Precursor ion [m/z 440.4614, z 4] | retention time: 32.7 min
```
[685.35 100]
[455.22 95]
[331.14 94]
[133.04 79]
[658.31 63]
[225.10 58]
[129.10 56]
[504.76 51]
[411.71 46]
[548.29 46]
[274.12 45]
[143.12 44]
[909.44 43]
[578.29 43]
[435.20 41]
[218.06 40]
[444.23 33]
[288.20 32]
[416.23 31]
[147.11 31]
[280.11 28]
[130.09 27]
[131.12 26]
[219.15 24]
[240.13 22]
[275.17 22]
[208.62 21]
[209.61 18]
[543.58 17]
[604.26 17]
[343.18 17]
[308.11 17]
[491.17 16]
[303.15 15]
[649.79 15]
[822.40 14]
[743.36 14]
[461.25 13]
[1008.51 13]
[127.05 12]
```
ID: IC(+57.02)GIC(+57.02)FVSHHLC(+57.02)GAK
Estimated probability: 0.99
Theoretical neutral mass: 1757.8164 Da; Mass error: +0.1 ppm; Matched intensity: 84%; Protein: NAD-reducing hydrogenase HoxS subunit beta (hoxH, P22320); Protein's organism: Cupriavidus necator
Labelled peaks: y1 (147.11), y3 (275.17), y4 (435.20), y5 (548.29), y6 (685.35), y6²⁺ (343.18), y7 (822.40), y7²⁺ (411.71), y8 (909.44), y8²⁺ (455.22), y9 (1008.51), y9²⁺ (504.76), y10²⁺ (578.29), y11²⁺ (658.31), y13²⁺ (743.36), b2 (274.12), b3 (331.14), b4 (444.23), b5 (604.26), y1-H2O (129.10), y1-NH3 (130.09), y11-NH3²⁺ (649.79), a3 (303.15), a4 (416.23), int C(+57.02)G (218.06), int SH (225.10), int C(+57.02)F-CO (280.11), int C(+57.02)F (308.11), int C(+57.02)GIC(+57.02) (491.17), imm C(cam) (133.04)

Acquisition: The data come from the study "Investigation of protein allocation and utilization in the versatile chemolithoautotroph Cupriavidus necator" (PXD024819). Sample origin: Cupriavidus necator H16. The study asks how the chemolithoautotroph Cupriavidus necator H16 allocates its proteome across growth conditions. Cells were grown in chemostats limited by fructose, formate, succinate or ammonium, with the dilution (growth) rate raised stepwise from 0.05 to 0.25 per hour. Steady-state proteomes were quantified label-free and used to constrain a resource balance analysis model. Sample conditions: strain: H16 (DSM 428); genome: GCA_000009285.2; material: whole cells; setting: chemostat steady state; medium: minimal medium, ammonium limitation (fructose carbon source); dilution rate: 0.25 per hour. For digestion, trypsin was used. Spectra from Q Exactive HF, fragmentation method HCD.